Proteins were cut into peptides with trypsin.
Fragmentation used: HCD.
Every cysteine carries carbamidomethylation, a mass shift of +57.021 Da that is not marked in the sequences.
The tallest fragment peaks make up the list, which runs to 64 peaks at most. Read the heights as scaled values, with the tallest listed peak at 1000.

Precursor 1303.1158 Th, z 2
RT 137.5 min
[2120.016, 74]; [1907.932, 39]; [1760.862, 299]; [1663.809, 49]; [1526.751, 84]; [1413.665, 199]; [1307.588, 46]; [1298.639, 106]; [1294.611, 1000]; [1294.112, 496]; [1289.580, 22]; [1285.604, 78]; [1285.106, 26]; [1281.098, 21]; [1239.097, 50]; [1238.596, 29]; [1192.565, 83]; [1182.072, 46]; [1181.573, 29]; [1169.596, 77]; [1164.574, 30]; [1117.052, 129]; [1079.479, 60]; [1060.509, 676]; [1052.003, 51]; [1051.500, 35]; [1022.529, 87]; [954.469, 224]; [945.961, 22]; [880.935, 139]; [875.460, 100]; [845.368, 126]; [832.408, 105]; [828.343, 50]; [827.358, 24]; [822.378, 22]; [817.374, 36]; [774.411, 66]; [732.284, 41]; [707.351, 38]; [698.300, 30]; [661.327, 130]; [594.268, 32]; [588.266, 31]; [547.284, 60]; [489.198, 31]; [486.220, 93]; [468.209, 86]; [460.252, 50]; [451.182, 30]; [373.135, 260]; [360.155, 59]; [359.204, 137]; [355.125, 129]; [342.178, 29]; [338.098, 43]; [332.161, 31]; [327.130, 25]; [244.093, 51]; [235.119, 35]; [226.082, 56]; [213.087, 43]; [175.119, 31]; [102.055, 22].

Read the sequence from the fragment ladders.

Since the precursor at m/z 1303.1158 has charge 2+, its neutral mass is 2604.217 Da.

The y series is read from the C-terminus and starts from water plus a proton (19.018):
y1 175.119: +156.101 = R
y3 359.204: +184.085 = a mass that would fit P + S
y4 460.252: +101.048 = T
y5 547.284: +87.032 = S
y6 661.327: +114.043 = N
y7 774.411: +113.084 = L/I
y8 875.460: +101.049 = T
y9 1022.529: +147.069 = F
y10 1169.596: +147.067 = F
y11 1298.639: +129.043 = E
y12 1413.665: +115.026 = D
y13 1526.751: +113.086 = L/I
y14 1663.809: +137.058 = H
y15 1760.862: +97.053 = P
y16 1907.932: +147.070 = F
y18 2120.016: +212.084 = a mass that would fit D + P
Going from the last y ion to the whole peptide (MH+): 485.21 = a gap, not read here

From a start of one proton (1.007), the b ions read from the N-terminal end:
b2 244.093: +243.086 = a mass that would fit D + Q, or E + N, or G + W
b3 373.135: +129.042 = E
b4 486.220: +113.085 = L/I
b6 698.300: +212.080 = a mass that would fit D + P
b7 845.368: +147.068 = F
b9 1079.479: +234.111 = a mass that would fit A + Y, or F + S, or H + P
b10 1192.565: +113.086 = L/I
b11 1307.588: +115.023 = D

These steps get as far as [243.086 Da]EL[212.080 Da]FPHLDEFFTLNST[184.085 Da]R, leaving the gaps open. L = Leu or Ile.

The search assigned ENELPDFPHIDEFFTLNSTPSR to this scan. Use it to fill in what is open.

243.086: EN, 243.086 by calculation
212.080: PD, 212.080 by calculation
184.085: PS, 184.085 by calculation
The peptide's calculated mass is 2604.213 Da.

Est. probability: 99%
Explained peaks:
102.055: a1
175.119: y1
213.087: internal PD
226.082: b2-18
235.119: internal PH
244.093: b2
342.178: y3-17
355.125: b3-18
359.204: y3
360.155: internal PDF
373.135: b3
460.252: y4
468.209: b4-18
486.220: b4
547.284: y5
594.268: internal PDFPH
661.327: y6
698.300: b6
707.351: internal PDFPHI
774.411: y7
817.374: a7
827.358: b7-18
828.343: b7-17
832.408: y14(2+)
845.368: b7
875.460: y8
880.935: y15(2+)
945.961: y16-17(2+)
954.469: y16(2+)
1022.529: y9
1051.500: y18-18(2+)
1052.003: y18-17(2+)
1060.509: y18(2+)
1079.479: b9
1117.052: y19(2+)
1164.574: a10
1169.596: y10
1181.573: y20(2+)
1182.072: y20(2+) isotope
1192.565: b10
1238.596: y21(2+)
1239.097: y21(2+) isotope
1289.580: b11-18
1294.112: p-18(2+)
1294.611: p-17(2+)
1298.639: y11
1307.588: b11
1413.665: y12
1526.751: y13
1663.809: y14
1760.862: y15
1907.932: y16
2120.016: y18